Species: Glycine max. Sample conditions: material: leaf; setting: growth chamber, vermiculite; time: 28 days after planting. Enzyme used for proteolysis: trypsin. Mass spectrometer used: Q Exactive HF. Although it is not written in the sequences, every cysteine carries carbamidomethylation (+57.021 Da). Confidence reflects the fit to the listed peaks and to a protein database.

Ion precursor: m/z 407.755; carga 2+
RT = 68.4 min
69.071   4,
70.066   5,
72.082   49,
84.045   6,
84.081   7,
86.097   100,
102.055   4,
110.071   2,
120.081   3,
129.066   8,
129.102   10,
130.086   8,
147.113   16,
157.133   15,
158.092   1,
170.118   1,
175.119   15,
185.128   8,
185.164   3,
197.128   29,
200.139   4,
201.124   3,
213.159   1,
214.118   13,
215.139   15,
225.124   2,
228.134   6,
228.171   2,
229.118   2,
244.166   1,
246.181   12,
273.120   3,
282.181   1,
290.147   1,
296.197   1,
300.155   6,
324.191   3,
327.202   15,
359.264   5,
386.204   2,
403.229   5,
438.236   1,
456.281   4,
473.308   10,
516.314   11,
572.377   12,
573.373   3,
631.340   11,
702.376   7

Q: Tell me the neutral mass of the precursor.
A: 813.495 Da. Working: subtract the proton mass 1.00728 from the m/z, then multiply by 2.

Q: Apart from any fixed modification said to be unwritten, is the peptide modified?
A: The answer is no.

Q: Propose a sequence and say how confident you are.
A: EIVNLVK
Match probability: 98%

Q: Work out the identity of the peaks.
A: 86.10 immonium L/I, 72.08 immonium V, 147.11 y_1, 215.14 a_2, 327.20 internal IVN, 214.12 internal VN, 246.18 y_2, 572.38 y_5, 473.31 y_4, 129.10 y_1-H2O, 130.09 y_1-NH3, 84.08 immonium K-NH3, 228.13 internal NL, 84.05 immonium E-H2O, 359.26 y_3, 200.14 internal NL-CO, 456.28 y_4-NH3, 102.06 a_1, 185.16 internal IV-CO, 324.19 b_3-H2O, 225.12 b_2-H2O, 228.17 y_2-H2O, 438.24 b_4-H2O, 213.16 internal IV
Further peaks fit a co-eluting peptide: IADILDR, 2+, precursor 408.23. Ions: 175.12 y_1, 185.13 b_2, 290.15 y_2, 300.16 b_3, 403.23 y_3, 516.31 y_4, 631.34 y_5, 702.38 y_6